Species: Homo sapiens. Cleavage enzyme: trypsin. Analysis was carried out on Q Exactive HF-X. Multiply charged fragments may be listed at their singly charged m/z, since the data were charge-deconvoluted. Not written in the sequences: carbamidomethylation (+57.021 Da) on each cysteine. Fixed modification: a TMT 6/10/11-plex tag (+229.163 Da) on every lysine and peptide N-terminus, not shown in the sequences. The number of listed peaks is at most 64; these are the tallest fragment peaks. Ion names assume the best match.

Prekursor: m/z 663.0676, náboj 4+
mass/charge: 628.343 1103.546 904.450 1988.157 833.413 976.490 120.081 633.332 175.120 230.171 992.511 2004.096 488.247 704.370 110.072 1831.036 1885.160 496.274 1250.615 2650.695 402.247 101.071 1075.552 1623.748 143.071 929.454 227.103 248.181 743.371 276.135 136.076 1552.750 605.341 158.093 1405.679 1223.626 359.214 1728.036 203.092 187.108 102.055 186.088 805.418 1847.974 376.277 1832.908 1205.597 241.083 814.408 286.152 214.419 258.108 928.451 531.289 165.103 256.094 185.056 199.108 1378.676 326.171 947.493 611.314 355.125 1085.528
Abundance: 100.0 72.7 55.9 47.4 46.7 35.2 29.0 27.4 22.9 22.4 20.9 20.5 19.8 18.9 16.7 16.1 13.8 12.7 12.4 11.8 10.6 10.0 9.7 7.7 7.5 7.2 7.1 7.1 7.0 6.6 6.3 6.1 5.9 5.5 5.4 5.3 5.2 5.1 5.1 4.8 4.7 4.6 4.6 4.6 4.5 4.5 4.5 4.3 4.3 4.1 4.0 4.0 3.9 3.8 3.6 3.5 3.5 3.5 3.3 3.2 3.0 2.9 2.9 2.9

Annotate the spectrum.
101.071 is Q immonium, 102.055 is E immonium, 110.072 is H immonium, 120.081 is F immonium, 158.093 is y1-NH3, 175.120 is y1, 186.088 is int NA, 199.108 is int PE-CO, 227.103 is int PE, 230.171 is whole tag, 258.108 is int QE, 276.135 is int QF, 286.152 is y2-NH3, 326.171 is int PEV, 359.214 is b1, 402.247 is y3, 488.247 is b7++, 496.274 is b2, 531.289 is y4, 605.341 is a3, 611.314 is y5-NH3, 628.343 is y5, 633.332 is b3, 704.370 is b4, 743.371 is y6, 805.418 is a5, 814.408 is y7, 833.413 is b5, 904.450 is b6, 928.451 is y8, 1075.552 is a8, 1085.528 is b8-H2O, 1103.546 is b8, 1250.615 is b9, 1378.676 is b10

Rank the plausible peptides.
EHHAEAAQFQEDVNADPEVQR
Chance of being right: 0.99

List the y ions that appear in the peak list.
y1, y3, y4, y5, y6, y7 and y8.